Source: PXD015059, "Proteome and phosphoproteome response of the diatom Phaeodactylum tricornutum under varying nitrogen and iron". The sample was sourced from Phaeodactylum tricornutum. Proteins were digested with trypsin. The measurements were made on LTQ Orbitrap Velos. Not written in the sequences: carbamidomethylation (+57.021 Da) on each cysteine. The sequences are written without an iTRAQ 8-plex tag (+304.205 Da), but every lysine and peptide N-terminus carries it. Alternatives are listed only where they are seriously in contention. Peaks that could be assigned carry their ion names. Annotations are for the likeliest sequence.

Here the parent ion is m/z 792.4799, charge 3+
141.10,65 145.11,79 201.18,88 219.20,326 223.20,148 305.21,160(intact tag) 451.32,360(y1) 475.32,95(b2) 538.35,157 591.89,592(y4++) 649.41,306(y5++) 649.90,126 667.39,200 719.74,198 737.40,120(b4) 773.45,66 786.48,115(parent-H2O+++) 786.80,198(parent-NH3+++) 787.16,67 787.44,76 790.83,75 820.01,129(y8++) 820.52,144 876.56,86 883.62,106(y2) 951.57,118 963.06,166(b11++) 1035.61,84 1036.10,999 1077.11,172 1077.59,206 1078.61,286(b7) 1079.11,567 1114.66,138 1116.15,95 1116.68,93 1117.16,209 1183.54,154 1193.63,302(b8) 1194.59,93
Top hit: GIFDLIDDWLKK
Certainty: high
Other contenders: none
Formula: C91[13C]21H179N24[15N]3O28
Theoretical neutral mass: 2374.4028 Da
Explained intensity: 38%
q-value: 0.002
Taxon: Phaeodactylum tricornutum